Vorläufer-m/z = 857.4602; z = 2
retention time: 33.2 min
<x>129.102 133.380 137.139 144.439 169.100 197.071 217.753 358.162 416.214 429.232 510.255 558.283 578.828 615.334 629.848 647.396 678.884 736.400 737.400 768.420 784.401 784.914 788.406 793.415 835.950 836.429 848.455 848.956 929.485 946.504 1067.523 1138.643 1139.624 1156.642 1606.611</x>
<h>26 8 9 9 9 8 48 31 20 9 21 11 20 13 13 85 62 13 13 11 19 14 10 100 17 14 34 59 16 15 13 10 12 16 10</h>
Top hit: IEDVTPIPSDSTRRK - probable
PTMs: none; Error: +0.1 ppm; Intensity explained: 59%; Protein match: Small ribosomal subunit protein uS11 (Rps14, P62264); Position in protein: 129-143; Organism: Mus musculus; Neutral mass: 1712.906 Da; Order taken from the database: I1-E2, V4-T5, P6-I7, P8-D10, S11-R14
Fragment ions: y5 at 647.40; y12++ at 678.88; precursor-NH3++ at 848.96; precursor-H2O++ at 848.46; b3 at 358.16; y1-H2O at 129.10; int. PIPSD at 510.26; y10++ at 578.83; b14++ at 784.40; y8-NH3 at 929.49; y10 at 1156.64; y8 at 946.50; y13++ at 736.40; b10 at 1067.52; y10-NH3 at 1139.62; b5 at 558.28; b7 at 768.42; y10-H2O at 1138.64

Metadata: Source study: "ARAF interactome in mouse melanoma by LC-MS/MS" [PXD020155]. The origin of the sample is Mus musculus. Sample details: strain: NRAS-mutated mouse melanoma cells; material: cultured melanoma cells; medium: HAM F-12 with 10% fetal bovine serum; extract: anti-ARAF immunoprecipitation, on-bead tryptic digest. Proteins were proteolysed with trypsin. Measured on Q Exactive HF-X (HCD).